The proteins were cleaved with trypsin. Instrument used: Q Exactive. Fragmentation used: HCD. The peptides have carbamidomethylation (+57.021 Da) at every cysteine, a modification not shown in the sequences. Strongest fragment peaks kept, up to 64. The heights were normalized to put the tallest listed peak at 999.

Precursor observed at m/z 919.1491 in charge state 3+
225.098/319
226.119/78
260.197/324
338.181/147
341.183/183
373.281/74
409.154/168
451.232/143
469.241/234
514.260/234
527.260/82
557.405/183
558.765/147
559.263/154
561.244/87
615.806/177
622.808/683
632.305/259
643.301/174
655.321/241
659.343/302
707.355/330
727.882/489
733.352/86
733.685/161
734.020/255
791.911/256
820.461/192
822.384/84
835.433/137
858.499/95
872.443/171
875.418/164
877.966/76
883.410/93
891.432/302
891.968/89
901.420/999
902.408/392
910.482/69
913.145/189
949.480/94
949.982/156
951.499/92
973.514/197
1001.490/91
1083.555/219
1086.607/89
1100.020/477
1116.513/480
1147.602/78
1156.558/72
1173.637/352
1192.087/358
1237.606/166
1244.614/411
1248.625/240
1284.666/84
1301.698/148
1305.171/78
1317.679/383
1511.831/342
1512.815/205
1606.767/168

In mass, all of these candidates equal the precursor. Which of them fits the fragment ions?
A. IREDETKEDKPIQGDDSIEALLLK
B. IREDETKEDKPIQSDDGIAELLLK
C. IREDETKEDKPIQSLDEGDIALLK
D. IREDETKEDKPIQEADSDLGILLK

The answer is IREDETKEDKPIQSLDEGDIALLK, option C. b and y ions with a match: 22 for A, 22 for B, 29 for C and 20 for D.

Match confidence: 0.99
Peak annotations:
* 260.197 = y2+
* 373.281 = y3+
* 557.405 = y5+
* 858.499 = y8+
* 973.514 = y9+
* 1086.607 = y10+
* 1173.637 = y11+
* 1301.698 = y12+
* 1511.831 = y14+
* 820.461 = y15++
* 877.966 = y16++
* 514.260 = b4+
* 643.301 = b5+
* 872.443 = b7+
* 1001.490 = b8+
* 1116.513 = b9+
* 558.765 = b9++
* 1244.614 = b10+
* 622.808 = b10++
* 727.882 = b12++
* 791.911 = b13++
* 835.433 = b14++
* 891.968 = b15++
* 949.480 = b16++
* 1100.020 = b19++
* 1156.558 = b20++
* 1192.087 = b21++
* 1248.625 = b22++
* 1305.171 = b23++
* 1284.666 = y12-NH3+
* 913.145 = precursor-H2O+++
* 341.183 = internal DKP
* 559.263 = b9++ isotope
* 949.982 = b16++ isotope